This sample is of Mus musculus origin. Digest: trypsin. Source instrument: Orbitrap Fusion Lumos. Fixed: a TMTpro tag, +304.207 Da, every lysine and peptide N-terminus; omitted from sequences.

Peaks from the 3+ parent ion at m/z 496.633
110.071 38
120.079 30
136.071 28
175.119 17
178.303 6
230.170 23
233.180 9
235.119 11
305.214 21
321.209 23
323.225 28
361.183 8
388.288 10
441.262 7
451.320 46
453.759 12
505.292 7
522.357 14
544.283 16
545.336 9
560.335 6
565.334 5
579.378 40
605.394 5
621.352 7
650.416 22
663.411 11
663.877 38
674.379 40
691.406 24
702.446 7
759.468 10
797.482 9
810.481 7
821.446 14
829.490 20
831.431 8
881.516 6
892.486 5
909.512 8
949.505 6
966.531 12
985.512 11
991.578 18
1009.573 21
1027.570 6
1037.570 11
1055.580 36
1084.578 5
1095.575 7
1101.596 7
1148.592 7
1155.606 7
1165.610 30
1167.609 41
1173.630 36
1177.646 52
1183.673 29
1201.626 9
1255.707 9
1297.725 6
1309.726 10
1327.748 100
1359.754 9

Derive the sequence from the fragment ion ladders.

For precursor m/z 496.633 and charge 3+: neutral mass 1486.877 Da.

From the C-terminus, the y series, with water plus one proton (19.018) as its origin:
y1 451.320: +432.302 = K(+304.21)
y2 522.357: +71.037 = A
y3 579.378: +57.021 = G
y4 650.416: +71.038 = A
y5 797.482: +147.066 = F
y7 1027.570: +230.088 = maybe E + T; order not shown
The gap from the last y ion to the whole peptide (MH+) is 460.31, which corresponds to R with the terminal +304.21

b-ion ladder, read starting at the N-terminus, from a single proton (1.007):
b 691.406: +690.399 = an unassigned stretch
b 909.512: +218.106 = maybe A + F; order not shown
b 966.531: +57.019 = G
b 1037.570: +71.039 = A
Beyond the last b ion, up to the whole peptide (MH+, less water): 432.30 = K(+304.21)

From these steps alone: R<gap 230.088>FAGAK.

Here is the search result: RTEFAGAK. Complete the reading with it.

TE weighs 230.090, for the gap of 230.088.
Calculated mass 1486.875 Da; observed 1486.877 Da.

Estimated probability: 0.99
Assignments: 120.079 [F immonium] | 305.214 [intact tag] | 451.320 [y(1)] | 522.357 [y(2)] | 545.336 [b(2)-NH3] | 579.378 [y(3)] | 650.416 [y(4)] | 663.411 [a(3)] | 674.379 [b(3)-NH3] | 691.406 [b(3)] | 797.482 [y(5)] | 821.446 [b(4)-NH3] | 881.516 [a(5)] | 892.486 [b(5)-NH3] | 909.512 [b(5)] | 949.505 [b(6)-NH3] | 966.531 [b(6)] | 1009.573 [y(7)-H2O] | 1027.570 [y(7)] | 1037.570 [b(7)]